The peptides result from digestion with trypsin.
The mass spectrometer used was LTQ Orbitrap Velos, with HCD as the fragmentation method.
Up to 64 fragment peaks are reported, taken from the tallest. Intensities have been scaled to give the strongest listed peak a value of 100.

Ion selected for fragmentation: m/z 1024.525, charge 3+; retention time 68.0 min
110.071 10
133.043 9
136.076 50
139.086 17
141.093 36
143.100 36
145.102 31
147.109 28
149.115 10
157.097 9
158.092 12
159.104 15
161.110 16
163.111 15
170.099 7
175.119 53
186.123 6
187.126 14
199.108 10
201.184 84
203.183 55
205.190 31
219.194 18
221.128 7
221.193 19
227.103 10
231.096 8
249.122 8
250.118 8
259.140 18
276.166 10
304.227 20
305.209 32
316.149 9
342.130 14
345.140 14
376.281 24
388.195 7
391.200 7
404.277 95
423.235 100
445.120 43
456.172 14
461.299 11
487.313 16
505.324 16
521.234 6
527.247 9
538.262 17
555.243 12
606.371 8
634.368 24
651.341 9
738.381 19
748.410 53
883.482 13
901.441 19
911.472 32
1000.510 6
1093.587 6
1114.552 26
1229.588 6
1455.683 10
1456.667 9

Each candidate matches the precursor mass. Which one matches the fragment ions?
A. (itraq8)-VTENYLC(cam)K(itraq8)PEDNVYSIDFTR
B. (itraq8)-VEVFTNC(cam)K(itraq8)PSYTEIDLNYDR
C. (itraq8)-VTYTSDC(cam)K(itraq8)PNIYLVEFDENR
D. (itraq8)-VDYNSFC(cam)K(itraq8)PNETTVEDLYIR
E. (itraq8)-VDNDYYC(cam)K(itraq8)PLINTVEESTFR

A, (itraq8)-VTENYLC(cam)K(itraq8)PEDNVYSIDFTR.

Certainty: almost certain, 99%
Fragment ions: 423.235 is y3, 404.277 is b1, 175.119 is y1, 748.410 is b4, 136.076 is imm(Y), 305.209 is tag ion, 911.472 is b5, 1114.552 is y9, 634.368 is b3, 376.281 is a1, 738.381 is y6, 901.441 is y7, 259.140 is y2-NH3, 538.262 is y4, 487.313 is b2-H2O, 505.324 is b2, 456.172 is int(PEDN), 345.140 is int(TEN), 342.130 is int(PED), 883.482 is a5, 555.243 is int(PEDNV), 158.092 is y1-NH3, 1455.683 is y12, 227.103 is int(PE), 199.108 is int(PE-CO), 276.166 is y2, 133.043 is imm(C(cam)), 651.341 is y5, 316.149 is int(SID), 1456.667 is y12 13C, 231.096 is int(TE), 606.371 is a3, 249.122 is int(FT), 391.200 is int(NYL), 221.128 is int(FT-CO), 1229.588 is y10, 1000.510 is y8, 521.234 is y4-NH3